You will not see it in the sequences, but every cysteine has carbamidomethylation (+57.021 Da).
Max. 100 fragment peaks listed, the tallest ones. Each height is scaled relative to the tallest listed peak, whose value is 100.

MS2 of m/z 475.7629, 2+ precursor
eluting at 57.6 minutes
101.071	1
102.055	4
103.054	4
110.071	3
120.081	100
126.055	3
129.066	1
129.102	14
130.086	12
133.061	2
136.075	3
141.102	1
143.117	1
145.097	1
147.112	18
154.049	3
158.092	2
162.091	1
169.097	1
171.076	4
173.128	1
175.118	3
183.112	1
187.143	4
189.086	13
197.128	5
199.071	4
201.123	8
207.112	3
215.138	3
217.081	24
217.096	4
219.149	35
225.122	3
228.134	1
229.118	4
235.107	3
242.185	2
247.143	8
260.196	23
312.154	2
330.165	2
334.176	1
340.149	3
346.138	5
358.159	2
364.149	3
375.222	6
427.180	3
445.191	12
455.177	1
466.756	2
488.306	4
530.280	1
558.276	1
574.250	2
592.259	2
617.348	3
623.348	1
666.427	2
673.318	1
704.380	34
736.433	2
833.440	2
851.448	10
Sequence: VFSEIDIK (0.99)
Share of listed intensity explained: 84%; Cleavages seen: 7 of 7; From protein: BMA-EFTU-2 (bma-eftu-2, A0A1U7F448); Species: Brugia malayi
Peak annotations: imm. E 102.055 | imm. F 120.081 | y1-H2O 129.102 | y1-NH3 130.086 | y1 147.112 | SE-CO internal 189.086 | SE-H2O internal 199.071 | ID-CO internal 201.123 | FS-CO internal 207.112 | SE internal 217.081 | FS-H2O internal 217.096 | a2 219.149 | ID internal 229.118 | FS internal 235.107 | y2-H2O 242.185 | b2 247.143 | y2 260.196 | SEI-H2O internal 312.154 | SEI internal 330.165 | b3 334.176 | EID-H2O internal 340.149 | FSE-H2O internal 346.138 | EID internal 358.159 | FSE internal 364.149 | y3 375.222 | SEID internal 445.191 | precursor-H2O^2 466.756 | y4 488.306 | y5 617.348 | b6-H2O 673.318 | y6 704.380 | y7-H2O 833.440 | y7 851.448

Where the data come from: This sample is of Brugia malayi origin. Conditions of this sample: material: microfilariae; time: microfilariae; treatment: PNGase F deglycosylation in 18O water; extract: total tryptic peptides (no enrichment). Digested with trypsin. Instrument: Q Exactive, HCD.